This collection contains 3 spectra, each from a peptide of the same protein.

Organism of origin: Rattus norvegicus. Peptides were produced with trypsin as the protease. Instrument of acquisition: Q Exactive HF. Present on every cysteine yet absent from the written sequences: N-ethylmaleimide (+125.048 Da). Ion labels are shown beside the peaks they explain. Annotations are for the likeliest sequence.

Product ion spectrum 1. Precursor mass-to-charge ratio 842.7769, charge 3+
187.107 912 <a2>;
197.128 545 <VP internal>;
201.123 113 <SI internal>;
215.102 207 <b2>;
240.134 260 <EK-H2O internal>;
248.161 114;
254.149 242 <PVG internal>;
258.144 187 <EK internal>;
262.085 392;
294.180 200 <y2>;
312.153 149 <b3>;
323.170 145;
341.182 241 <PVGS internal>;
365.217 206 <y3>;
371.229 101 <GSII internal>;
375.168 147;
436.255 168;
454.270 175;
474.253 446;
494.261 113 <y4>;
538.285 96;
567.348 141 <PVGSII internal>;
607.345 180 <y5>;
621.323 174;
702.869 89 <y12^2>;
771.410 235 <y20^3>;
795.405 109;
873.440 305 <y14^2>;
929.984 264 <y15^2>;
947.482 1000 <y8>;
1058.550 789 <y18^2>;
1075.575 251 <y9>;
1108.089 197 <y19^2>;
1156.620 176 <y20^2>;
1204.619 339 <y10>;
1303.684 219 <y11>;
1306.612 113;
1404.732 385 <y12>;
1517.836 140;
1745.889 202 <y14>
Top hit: DVPVGSIICITVEKPQDIEAFK
Est. probability: 0.99
Other contenders: none in contention
Likely also present: NM(+15.99)IPFDQM(+15.99)TIDDLNEVFPETK, charge 3, m/z 843.72; its peaks: y2 = 248.161, b2 = 262.085, b3 = 375.168, y4 = 474.253, y5 = 621.323, y11 = 1306.612

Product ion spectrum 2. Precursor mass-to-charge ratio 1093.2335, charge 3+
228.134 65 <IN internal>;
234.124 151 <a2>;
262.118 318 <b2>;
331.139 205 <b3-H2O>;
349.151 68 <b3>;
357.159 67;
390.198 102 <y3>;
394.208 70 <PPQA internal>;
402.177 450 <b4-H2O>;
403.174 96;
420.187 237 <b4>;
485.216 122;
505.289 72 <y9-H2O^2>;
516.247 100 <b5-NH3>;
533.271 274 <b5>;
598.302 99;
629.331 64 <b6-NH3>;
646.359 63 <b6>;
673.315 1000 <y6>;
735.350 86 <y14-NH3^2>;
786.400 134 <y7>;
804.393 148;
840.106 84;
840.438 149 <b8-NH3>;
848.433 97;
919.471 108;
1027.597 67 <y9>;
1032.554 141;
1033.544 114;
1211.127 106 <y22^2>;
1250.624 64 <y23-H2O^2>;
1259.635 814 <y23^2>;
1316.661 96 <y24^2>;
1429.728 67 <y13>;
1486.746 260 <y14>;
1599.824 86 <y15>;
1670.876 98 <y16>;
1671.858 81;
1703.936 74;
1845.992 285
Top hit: NFSAIINPPQACILAIGASEDKLIPADNEK
Est. probability: 0.99
Other contenders: none in contention

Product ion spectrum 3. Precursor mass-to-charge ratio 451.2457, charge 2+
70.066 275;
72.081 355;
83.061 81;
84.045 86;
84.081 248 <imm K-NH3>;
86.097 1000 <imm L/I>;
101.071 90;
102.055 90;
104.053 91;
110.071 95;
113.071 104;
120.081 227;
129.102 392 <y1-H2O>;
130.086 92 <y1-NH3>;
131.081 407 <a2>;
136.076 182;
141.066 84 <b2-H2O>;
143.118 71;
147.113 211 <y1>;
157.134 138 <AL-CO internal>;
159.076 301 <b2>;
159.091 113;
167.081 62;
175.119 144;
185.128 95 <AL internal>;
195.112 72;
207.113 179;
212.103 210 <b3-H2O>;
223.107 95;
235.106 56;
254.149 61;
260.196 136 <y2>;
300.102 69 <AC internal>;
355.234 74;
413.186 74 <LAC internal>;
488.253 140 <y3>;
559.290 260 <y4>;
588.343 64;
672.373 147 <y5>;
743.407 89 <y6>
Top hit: ASALACLK
Est. probability: 0.99
Other contenders: none in contention

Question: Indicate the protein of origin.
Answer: Dihydrolipoyllysine-residue acetyltransferase component of pyruvate dehydrogenase complex, mitochondrial (Dlat, P08461).

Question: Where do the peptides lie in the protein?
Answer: DVPVGSIICITVEKPQDIEAFK (147-168), ASALACLK (468-475), NFSAIINPPQACILAIGASEDKLIPADNEK (560-589).

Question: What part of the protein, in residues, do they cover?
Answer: covered=60; length=632 residues; coverage=9%